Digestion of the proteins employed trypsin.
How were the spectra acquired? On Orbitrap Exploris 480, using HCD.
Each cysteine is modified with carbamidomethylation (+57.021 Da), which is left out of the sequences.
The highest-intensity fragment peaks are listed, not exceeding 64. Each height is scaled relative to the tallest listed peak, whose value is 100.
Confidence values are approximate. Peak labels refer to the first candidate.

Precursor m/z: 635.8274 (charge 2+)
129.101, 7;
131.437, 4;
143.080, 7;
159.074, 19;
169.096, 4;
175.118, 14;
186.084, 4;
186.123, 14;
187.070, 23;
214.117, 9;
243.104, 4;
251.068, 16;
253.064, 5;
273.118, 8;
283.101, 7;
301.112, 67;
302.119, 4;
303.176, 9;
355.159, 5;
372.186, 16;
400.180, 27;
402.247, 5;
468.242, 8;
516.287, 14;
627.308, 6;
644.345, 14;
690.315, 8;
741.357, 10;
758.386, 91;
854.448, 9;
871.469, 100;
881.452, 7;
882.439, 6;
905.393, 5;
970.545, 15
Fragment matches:
175.118 → y1
303.176 → y2
402.247 → y3
516.287 → y4
644.345 → y5
758.386 → y6
871.469 → y7
970.545 → y8
187.070 → b2
301.112 → b3
400.180 → b4
627.308 → b6
741.357 → y6-NH3
854.448 → y7-NH3
283.101 → b3-H2O
159.074 → a2
273.118 → a3
372.186 → a4
186.084 → AN internal
186.123 → NV-CO internal
214.117 → NV internal
Call: DANVINQNVQR
Match confidence: 0.99
PTMs: none
Molecular formula: C51H87N19O19
Calculated monoisotopic mass: 1269.6426 Da
Mass error: -1.8 ppm
Explained intensity: 84%
Neutral mass: 1269.640 Da